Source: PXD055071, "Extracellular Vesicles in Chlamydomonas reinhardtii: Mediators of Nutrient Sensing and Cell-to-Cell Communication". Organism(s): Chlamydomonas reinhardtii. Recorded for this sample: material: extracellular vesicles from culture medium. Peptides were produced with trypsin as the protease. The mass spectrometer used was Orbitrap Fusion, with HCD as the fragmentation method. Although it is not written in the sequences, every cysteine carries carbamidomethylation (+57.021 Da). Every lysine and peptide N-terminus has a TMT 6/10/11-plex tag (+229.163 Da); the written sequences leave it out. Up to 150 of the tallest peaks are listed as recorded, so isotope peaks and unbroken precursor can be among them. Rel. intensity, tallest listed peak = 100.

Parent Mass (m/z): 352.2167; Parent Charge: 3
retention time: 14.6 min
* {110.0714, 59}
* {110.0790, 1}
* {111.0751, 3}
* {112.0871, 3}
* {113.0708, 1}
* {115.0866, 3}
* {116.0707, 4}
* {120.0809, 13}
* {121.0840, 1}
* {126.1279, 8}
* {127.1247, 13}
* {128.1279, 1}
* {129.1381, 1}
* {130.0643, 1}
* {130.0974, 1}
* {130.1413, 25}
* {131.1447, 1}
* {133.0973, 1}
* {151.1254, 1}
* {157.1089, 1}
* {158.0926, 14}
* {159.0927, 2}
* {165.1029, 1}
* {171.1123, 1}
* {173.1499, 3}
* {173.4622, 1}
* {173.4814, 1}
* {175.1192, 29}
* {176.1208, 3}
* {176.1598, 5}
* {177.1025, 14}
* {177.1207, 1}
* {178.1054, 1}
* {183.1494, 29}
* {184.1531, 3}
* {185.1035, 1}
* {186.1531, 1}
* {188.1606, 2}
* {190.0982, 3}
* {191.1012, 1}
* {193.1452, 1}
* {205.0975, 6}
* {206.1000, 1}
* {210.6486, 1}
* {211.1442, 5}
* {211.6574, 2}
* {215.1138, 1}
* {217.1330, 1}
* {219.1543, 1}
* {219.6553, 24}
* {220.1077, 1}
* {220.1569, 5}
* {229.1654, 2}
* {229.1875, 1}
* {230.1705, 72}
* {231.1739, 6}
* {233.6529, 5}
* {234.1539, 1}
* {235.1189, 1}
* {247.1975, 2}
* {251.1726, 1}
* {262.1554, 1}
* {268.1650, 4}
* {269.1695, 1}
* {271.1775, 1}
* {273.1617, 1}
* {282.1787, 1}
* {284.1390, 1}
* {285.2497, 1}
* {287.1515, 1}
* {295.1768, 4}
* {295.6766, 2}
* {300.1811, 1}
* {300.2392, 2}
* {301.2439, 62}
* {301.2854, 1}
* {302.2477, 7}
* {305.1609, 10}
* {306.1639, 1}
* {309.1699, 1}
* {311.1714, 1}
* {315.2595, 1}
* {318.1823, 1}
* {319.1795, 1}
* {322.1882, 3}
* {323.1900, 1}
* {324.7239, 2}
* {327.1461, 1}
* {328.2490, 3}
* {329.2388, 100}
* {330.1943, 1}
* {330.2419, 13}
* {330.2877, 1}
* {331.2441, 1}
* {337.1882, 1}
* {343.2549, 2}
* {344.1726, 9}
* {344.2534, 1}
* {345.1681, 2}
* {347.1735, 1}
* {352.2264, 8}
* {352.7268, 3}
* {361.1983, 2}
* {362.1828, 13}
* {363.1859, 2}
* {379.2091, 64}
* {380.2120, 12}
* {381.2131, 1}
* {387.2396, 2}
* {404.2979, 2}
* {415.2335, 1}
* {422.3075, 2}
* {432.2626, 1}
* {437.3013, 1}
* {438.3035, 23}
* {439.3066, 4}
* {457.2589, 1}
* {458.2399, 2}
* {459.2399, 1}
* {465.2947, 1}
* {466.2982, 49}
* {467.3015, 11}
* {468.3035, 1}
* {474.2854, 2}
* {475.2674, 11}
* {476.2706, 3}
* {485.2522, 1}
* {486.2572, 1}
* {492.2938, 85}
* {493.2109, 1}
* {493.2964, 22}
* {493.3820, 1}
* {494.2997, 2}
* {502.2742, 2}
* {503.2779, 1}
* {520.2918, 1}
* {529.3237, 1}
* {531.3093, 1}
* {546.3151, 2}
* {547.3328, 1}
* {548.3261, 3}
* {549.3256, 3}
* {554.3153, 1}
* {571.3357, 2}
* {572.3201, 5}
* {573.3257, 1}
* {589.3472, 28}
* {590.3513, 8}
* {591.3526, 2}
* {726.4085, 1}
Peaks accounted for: 175.1192 -> y1, 322.1882 -> y2, 379.2091 -> y3, 492.2938 -> y4, 589.3472 -> y5, 295.1768 -> y5^2, 726.4085 -> y6, 329.2388 -> b1, 466.2982 -> b2, 233.6529 -> b2^2, 282.1787 -> b3^2, 157.1089 -> y1-18, 158.0926 -> y1-17, 305.1609 -> y2-17, 361.1983 -> y3-18, 362.1828 -> y3-17, 474.2854 -> y4-18, 475.2674 -> y4-17, 572.3201 -> y5-17, 301.2439 -> a1, 438.3035 -> a2, 171.1123 -> internal LG, 177.1025 -> internal GF-28, 183.1494 -> internal PL-28, 205.0975 -> internal GF, 211.1442 -> internal PL, 235.1189 -> internal HP, 268.1650 -> internal PLG, 318.1823 -> internal LGF, 415.2335 -> internal PLGF, 110.0714 -> imm H, 112.0871 -> imm R-17, 120.0809 -> imm F, 230.1705 -> whole tag, 126.1279 -> reporter, 127.1247 -> reporter, 128.1279 -> reporter, 129.1381 -> reporter, 130.1413 -> reporter, 131.1447 -> reporter, 111.0751 -> imm H 13C, 121.0840 -> imm F 13C, 176.1208 -> y1 13C, 178.1054 -> internal GF-28 13C, 184.1531 -> internal PL-28 13C, 206.1000 -> internal GF 13C, 231.1739 -> whole tag 13C, 234.1539 -> b2^2 13C, 269.1695 -> internal PLG 13C, 295.6766 -> y5^2 13C, 302.2477 -> a1 13C, 306.1639 -> y2-17 13C, 323.1900 -> y2 13C, 330.2419 -> b1 13C, 331.2441 -> b1 13C2, 363.1859 -> y3-17 13C, 380.2120 -> y3 13C, 381.2131 -> y3 13C2, 439.3066 -> a2 13C, 467.3015 -> b2 13C, 468.3035 -> b2 13C2, 476.2706 -> y4-17 13C, 493.2964 -> y4 13C, 494.2997 -> y4 13C2, 573.3257 -> y5-17 13C, 590.3513 -> y5 13C, 591.3526 -> y5 13C2
Top hit: VHPLGFR (prob. 0.99)
Precursor error: -0.3 ppm | Intensity explained: 85% | Bond coverage: 6 of 6 | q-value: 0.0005 | Taxon: Chlamydomonas reinhardtii